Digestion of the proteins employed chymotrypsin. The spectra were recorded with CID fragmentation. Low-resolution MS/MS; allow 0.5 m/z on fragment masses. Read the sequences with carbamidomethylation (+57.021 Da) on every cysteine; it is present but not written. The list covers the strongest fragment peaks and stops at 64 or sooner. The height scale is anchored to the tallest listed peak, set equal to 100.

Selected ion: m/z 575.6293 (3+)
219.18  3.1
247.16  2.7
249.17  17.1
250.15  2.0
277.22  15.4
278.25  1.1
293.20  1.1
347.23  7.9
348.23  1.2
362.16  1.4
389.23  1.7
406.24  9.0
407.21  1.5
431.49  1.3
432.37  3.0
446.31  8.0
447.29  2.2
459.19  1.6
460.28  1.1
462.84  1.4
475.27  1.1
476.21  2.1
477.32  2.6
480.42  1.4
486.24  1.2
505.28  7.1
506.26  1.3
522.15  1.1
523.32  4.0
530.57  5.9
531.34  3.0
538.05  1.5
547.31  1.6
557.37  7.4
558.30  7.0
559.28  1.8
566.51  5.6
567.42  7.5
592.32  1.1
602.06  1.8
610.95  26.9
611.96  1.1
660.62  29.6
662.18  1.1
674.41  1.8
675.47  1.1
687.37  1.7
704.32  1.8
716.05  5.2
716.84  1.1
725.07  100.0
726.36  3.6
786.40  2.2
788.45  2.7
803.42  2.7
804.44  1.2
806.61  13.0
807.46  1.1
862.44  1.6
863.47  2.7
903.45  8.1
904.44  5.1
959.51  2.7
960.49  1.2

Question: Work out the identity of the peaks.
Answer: 725.07: y13 2+; 660.62: y12 2+; 610.95: y11 2+; 249.17: a2; 277.22: b2; 806.61: y14 2+; 406.24: b3; 567.42: y10 2+; 716.05: y13-H2O 2+; 523.32: y4; 959.51: b8; 863.47: y8; 477.32: a4; 407.21: b3 M+1; 960.49: b8 M+1

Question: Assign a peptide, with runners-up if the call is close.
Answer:
1. IYEVSNRPSGVSNRF, 99%

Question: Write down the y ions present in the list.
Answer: y4, y8, y10, y11, y12, y13 and y14.

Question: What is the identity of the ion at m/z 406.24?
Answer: The ion at m/z 406.24 is b3, corresponding to the first 3 residues (IYE), charge 1+.

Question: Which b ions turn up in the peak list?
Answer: b2, b3 and b8.

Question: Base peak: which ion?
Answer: The ion y13 2+ gives the peak at m/z 725.07; it corresponds to the last 13 residues (EVSNRPSGVSNRF), charge 2+.